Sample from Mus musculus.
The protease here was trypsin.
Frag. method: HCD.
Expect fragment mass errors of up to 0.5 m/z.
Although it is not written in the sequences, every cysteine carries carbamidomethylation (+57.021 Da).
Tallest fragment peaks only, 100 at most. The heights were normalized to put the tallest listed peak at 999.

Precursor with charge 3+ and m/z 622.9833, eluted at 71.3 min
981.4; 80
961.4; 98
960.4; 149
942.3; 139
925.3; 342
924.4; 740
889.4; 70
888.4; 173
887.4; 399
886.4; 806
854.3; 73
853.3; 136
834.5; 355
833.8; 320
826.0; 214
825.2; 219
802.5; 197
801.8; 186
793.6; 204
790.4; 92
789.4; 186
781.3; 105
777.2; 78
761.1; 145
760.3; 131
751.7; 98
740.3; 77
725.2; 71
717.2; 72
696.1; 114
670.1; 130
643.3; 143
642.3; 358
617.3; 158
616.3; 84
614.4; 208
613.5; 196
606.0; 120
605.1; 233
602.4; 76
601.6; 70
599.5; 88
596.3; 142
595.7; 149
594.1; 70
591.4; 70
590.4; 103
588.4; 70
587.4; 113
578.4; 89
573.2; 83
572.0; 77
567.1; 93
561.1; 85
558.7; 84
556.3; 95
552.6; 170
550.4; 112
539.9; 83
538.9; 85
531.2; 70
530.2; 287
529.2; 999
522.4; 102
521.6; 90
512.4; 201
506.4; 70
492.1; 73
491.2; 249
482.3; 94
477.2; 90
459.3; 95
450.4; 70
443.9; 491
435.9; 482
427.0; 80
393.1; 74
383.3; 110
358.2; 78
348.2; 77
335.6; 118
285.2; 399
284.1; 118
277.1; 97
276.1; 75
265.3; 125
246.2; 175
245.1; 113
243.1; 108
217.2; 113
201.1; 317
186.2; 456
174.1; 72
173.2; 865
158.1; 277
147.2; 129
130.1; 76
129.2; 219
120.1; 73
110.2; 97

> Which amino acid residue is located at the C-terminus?
It is lysine (K).

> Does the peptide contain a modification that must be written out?
Yes, it has oxidation on M3 and oxidation on M6.

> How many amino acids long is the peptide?
The peptide has 16 residues.

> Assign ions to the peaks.
147.2 (y1) | 246.2 (y2) | 529.2 (y5) | 642.3 (y6) | 789.4 (y7) | 886.4 (y8) | 443.9 (y8²⁺) | 572.0 (y10²⁺) | 696.1 (y12²⁺) | 760.3 (y13²⁺) | 833.8 (y14²⁺) | 594.1 (y15³⁺) | 201.1 (b2) | 348.2 (b3) | 477.2 (b4) | 578.4 (b5) | 725.2 (b6) | 853.3 (b7) | 981.4 (b8) | 491.2 (b8²⁺) | 613.5 (b10²⁺) | 670.1 (b11²⁺) | 358.2 (y3-NH3) | 173.2 (a2) | 617.3 (precursor-H2O³⁺) | 120.1 (imm. F) | 530.2 (y5 iso1) | 643.3 (y6 iso1) | 790.4 (y7 iso1) | 854.3 (b7 iso1) | 887.4 (y8 iso1)

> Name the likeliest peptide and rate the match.
SLM[Oxidation]ETM[Oxidation]KQPFLPGEVK, 99%

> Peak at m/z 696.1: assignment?
Ion: y12²⁺. m/z: 696.1. Corresponds to the last 12 residues (TMKQPFLPGEVK), charge 2+.

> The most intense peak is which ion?
Identity of m/z 529.2: y5 - the last 5 residues (PGEVK), charge 1+.

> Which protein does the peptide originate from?
Cyclin-dependent kinase 11B (Cdk11b, P24788), residues 514 to 529.

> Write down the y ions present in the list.
y1, y2, y5, y6, y7, y8, y10, y12, y13, y14 and y15.